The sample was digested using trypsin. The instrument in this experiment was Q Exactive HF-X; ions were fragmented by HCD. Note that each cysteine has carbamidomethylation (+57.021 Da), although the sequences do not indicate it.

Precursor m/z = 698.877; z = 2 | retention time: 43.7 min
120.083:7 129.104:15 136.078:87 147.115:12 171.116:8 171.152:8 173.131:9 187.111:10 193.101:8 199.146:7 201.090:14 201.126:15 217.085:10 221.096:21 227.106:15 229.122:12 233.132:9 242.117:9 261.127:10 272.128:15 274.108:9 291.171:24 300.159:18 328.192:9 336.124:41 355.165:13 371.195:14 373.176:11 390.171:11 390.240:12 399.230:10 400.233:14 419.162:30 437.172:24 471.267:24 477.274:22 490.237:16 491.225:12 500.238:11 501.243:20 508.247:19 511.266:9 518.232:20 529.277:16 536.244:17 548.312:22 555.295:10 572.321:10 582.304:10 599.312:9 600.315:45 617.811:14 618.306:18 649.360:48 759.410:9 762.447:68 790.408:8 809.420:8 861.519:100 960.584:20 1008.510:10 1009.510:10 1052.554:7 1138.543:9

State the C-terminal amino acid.
Lysine (K).

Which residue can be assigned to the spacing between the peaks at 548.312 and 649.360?
The gap is 101.048, which matches threonine (T), residue mass 101.048.

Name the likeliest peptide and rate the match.
YGDTVVLTASVGSK
Match confidence: secure, 99%

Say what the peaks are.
{"129.104": "y1-18", "136.078": "imm. Y", "147.115": "y1", "171.152": "VV-28 internal", "173.131": "TV-28 internal", "187.111": "SV internal", "193.101": "a2", "199.146": "VV internal", "201.126": "TV internal", "217.085": "DT internal", "221.096": "b2", "274.108": "GDT internal", "291.171": "y3", "336.124": "b3", "373.176": "GDTV internal", "390.240": "y4", "419.162": "b4-18", "437.172": "b4", "477.274": "y5", "508.247": "a5", "518.232": "b5-18", "536.244": "b5", "548.312": "y6", "649.360": "y7", "762.447": "y8", "861.519": "y9", "960.584": "y10"}